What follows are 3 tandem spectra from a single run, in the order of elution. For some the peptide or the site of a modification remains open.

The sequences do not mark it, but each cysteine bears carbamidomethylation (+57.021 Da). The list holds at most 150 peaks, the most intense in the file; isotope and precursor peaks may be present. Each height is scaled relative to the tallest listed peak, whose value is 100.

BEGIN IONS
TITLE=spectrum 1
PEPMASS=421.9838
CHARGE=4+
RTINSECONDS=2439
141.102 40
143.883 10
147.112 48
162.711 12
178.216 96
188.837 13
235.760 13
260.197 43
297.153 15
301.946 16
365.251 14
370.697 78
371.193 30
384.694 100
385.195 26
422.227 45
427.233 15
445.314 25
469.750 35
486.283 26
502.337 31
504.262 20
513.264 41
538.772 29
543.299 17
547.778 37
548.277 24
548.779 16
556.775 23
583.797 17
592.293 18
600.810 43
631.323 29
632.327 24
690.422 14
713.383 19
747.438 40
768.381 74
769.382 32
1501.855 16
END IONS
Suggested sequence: FTRPEHLGSSAK[+114.0429]IK
Match confidence: 99%
PTMs: a diglycine remnant of ubiquitin on K12
Calculated mass: 1683.9057 Da
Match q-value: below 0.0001
Measured neutral mass: 1683.906 Da
Peaks accounted for:
147.112 y1
260.197 y2
502.337 y3
747.438 y6
631.323 b5
768.381 b6
384.694 b6++
469.750 b8++
513.264 b9++
556.775 b10++
592.293 b11++
504.262 b9-H2O++
547.778 b10-H2O++
385.195 b6++ isotope
548.277 b10-H2O++ isotope
548.779 b10-H2O++ 2nd isotope
632.327 b5 isotope
769.382 b6 isotope

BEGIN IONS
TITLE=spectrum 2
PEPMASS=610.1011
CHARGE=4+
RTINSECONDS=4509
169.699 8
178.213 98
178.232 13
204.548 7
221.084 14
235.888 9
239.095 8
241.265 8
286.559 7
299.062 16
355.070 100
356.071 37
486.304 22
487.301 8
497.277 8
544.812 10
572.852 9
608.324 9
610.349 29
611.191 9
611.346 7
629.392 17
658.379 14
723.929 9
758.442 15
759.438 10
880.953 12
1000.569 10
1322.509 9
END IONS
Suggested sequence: IHKLPDTTSIFALK[+114.0429]EIQLQK
Match confidence: 60%
Measured neutral mass: 2436.375 Da
Peaks accounted for:
629.392 y5
758.442 y6
1000.569 y7
497.277 b9++
544.812 b10-H2O++

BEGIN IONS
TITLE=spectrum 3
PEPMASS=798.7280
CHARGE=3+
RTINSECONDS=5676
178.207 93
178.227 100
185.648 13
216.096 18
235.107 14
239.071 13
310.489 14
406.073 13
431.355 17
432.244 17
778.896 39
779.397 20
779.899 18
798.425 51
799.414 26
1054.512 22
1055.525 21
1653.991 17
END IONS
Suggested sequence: FSDFLLDPYK[+114.0429]YMTLNPSTK
Match confidence: 60%
Measured neutral mass: 2393.162 Da
Peaks accounted for:
432.244 y4
1054.512 y9
778.896 y12++
235.107 b2
779.397 y12++ isotope
779.899 y12++ 2nd isotope

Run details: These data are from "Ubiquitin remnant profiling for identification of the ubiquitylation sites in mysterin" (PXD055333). Organism(s): Homo sapiens. Sample details: strain: HEK293T; material: cells; extract: K-ε-GG ubiquitin remnant peptide enrichment. Digestion was done with trypsin. The measurements used Orbitrap Fusion Lumos as the mass spectrometer and HCD for fragmentation.